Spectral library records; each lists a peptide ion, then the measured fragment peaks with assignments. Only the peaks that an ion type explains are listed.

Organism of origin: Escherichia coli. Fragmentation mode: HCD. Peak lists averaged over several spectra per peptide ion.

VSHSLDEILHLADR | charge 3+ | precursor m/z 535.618
158.092 13 y1-NH3
159.113 11 a2
175.119 100 y1
187.108 15 b2
324.167 13 b3
361.183 46 y3
445.192 15 int SLDE
474.267 81 y4
611.325 85 y5
724.409 47 y6
768.353 26 b7
1081.563 12 y9
Confidence: very high

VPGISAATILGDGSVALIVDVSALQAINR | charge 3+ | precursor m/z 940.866
197.129 14 b2
201.124 14 int IS
215.140 45 int TI
242.151 17 int LQ
272.135 16 y2-NH3
289.163 26 y2
328.188 17 int IVD
402.247 16 y3
473.285 35 y4
584.323 14 y5-NH3
596.343 18 b7
601.344 35 y5
602.339 14 y5 isotope
679.380 19 b8-H2O
697.391 24 b8
714.429 37 y6
785.464 44 y7
792.464 22 b9-H2O
810.473 48 b9
872.500 83 y8
923.560 39 b10
971.565 50 y9
1086.594 81 y10
1185.662 100 y11
1221.650 63 b14-H2O
1239.660 24 b14
1298.749 44 y12
1409.759 19 b16
1411.822 19 y13
1482.868 15 y14
Confidence: high

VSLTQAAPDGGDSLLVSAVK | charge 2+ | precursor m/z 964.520
147.113 7 y1
173.128 3 int SL-CO
187.107 3 b2
197.128 3 int LT-H2O
200.103 4 int QA
201.123 8 int SL
212.102 5 int TQ-H2O
213.086 2 int PD
215.139 6 int LT
230.113 17 int TQ
271.139 4 int QAA
282.181 11 b3-H2O
284.123 2 int APD
284.160 7 int SLT-H2O
300.192 2 b3
301.150 13 int TQA
302.171 4 int SLT
317.218 3 y3
325.186 9 int LTQ-H2O
343.197 4 int LTQ
372.187 8 int TQAA
383.229 6 b4-H2O
401.238 6 b4
404.250 13 y4
414.234 3 int LTQA
430.228 3 int SLTQ
442.156 6 int PDGGD
503.318 8 y5
511.287 4 b5-H2O
529.298 4 b5
572.301 7 y12-NH3(2+)
582.324 6 b6-H2O
600.334 7 b6
616.403 6 y6
653.359 8 b7-H2O
671.371 6 b7
816.517 8 y8
1045.586 10 y11
1239.651 2 y13-H2O
1257.668 100 y13
1328.705 28 y14
1399.745 17 y15
1510.767 3 y16-NH3
Confidence: very high